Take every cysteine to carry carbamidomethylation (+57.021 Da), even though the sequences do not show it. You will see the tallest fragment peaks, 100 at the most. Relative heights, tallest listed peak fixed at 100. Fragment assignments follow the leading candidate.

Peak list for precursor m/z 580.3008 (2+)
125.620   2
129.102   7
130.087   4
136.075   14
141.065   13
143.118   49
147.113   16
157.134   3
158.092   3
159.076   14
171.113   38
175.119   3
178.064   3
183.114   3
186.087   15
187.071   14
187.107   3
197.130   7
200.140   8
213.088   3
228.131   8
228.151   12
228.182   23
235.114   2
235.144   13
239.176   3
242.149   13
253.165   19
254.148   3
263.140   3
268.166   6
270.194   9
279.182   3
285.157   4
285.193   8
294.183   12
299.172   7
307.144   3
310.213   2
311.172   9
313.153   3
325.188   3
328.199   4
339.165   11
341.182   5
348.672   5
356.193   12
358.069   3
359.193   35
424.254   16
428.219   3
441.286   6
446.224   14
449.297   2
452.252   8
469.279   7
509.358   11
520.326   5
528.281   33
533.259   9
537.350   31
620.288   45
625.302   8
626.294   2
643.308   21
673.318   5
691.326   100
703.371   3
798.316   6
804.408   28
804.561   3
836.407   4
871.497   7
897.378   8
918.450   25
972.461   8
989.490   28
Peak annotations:
mz,ion
129.102,y1-H2O
130.087,y1-NH3
141.065,AS-H2O internal
143.118,a2
147.113,y1
158.092,AN-CO internal
159.076,AS internal
171.113,b2
186.087,AN internal
213.088,PD internal
242.149,b3
299.172,LAN internal
328.199,a4
339.165,b4-NH3
341.182,y3-H2O
356.193,b4
359.193,y3
446.224,y4
452.252,b5-NH3
469.279,b5
533.259,y5
620.288,y6
673.318,y7-H2O
691.326,y7
804.408,y8
918.450,y9
972.461,y10-NH3
989.490,y10
Rank 1: GLANIASSSPDK
ID confidence: 99%
Mods: none
Molecular formula: C48H82N14O19
Calculated monoisotopic mass: 1158.5881 Da
Explained intensity: 58%
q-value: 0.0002
Protein: Maestro heat like repeat family member 1 (MROH1, A0A9L0QY36)
Precursor neutral mass: 1158.587 Da

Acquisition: The biological material was derived from Equus caballus. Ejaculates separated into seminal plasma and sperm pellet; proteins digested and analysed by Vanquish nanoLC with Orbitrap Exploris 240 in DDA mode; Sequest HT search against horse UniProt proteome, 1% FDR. Sample details: material: spermatozoa (semen pellet). Digestion of the proteins employed trypsin. How were the ions fragmented? By HCD.